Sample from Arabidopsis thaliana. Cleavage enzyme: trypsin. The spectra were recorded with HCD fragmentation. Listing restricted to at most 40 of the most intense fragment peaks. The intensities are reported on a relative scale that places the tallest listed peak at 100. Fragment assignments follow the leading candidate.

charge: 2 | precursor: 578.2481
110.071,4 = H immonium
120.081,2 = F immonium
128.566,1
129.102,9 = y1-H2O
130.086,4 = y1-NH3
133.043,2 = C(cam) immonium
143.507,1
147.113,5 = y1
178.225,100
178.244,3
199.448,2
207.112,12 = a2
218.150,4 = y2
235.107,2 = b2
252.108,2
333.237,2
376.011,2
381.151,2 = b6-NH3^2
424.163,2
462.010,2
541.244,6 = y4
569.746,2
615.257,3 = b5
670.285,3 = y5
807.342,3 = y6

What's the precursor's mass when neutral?
The calculation (m/z − 1.00728) × 2 returns 1154.482 Da.

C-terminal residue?
K = lysine.

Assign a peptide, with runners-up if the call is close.
SFNHEYC(cam)AK, almost certain, 99%

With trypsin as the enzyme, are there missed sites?
Missed sites: 0.